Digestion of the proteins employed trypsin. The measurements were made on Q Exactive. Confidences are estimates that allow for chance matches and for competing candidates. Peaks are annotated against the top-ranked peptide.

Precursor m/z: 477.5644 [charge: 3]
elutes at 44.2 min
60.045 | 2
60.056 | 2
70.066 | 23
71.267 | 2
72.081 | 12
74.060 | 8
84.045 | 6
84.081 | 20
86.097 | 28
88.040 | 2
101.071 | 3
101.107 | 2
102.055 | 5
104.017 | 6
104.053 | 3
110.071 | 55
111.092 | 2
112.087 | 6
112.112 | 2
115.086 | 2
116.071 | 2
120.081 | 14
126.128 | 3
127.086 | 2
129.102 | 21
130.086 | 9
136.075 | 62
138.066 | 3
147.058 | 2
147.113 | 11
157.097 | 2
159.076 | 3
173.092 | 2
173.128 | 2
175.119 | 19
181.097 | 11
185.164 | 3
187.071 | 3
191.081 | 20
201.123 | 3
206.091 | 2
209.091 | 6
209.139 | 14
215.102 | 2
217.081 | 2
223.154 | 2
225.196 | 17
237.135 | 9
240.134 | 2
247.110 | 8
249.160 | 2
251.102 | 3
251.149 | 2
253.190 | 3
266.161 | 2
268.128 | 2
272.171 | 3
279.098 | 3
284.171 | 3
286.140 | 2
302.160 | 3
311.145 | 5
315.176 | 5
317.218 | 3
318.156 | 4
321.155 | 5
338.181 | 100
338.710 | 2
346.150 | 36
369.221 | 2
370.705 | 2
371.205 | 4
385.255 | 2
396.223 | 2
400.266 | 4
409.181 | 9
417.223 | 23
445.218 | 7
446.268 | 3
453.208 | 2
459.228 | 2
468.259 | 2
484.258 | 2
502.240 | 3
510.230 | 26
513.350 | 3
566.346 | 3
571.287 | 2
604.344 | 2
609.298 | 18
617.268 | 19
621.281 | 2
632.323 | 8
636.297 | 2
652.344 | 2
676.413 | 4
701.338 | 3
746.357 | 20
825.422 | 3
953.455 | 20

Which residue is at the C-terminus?
Lysine [K].

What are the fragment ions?
Imm-Y (136.075); Imm-L/I (86.097); y1-H2O (129.102); Imm-K-NH3 (84.081); b2-H2O^2 (120.081); y1 (147.113); y1-NH3 (130.086); y6 (632.323); y1^2 (74.060); Imm-E-H2O (84.045); Imm-E (102.055); y3 (317.218); Imm-Q (101.071); b5 (636.297); b2-NH3 (240.134); a1 (101.107); Imm-D (88.040); b4^2 (268.128)

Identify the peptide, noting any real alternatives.
1. KQYDTYGEEGLK (prob. 0.99)